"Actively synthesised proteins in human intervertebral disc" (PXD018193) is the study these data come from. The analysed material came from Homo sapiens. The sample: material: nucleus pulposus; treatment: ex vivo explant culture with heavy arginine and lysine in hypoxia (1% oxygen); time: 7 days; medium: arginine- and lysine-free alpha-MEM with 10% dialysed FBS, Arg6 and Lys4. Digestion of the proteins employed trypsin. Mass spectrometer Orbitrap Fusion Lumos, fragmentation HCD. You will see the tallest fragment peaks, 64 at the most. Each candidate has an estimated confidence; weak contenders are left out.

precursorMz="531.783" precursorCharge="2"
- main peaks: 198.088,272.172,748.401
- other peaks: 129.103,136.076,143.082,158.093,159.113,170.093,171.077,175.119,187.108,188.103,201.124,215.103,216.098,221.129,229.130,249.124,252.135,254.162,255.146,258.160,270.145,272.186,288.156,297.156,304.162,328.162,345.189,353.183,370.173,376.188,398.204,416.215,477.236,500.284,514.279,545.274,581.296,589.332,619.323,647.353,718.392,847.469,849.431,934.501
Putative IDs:
#1 (cam)-ASVTFLDPR (0.90)
Elemental formula: C47H75N13O15
Cleavages seen: 7 of 8
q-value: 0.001
Measured neutral mass: 1061.551 Da
Interpreted peaks:
272.172 → y2
198.088 → b2-H2O
748.401 → y6
175.119 → y1
847.469 → y7
216.098 → b2
297.156 → b3-H2O
398.204 → b4-H2O
934.501 → y8
647.353 → y5
255.146 → y2-NH3
188.103 → a2
187.108 → int SV
416.215 → b4
221.129 → int TF-CO
254.162 → y2-H2O
201.124 → int VT
249.124 → int TF
159.113 → int SV-CO
500.284 → y4
158.093 → y1-NH3
545.274 → b5-H2O
370.173 → y3-NH3
288.156 → int SVT
270.145 → int SVT-H2O
376.188 → int FLD
477.236 → int TFLD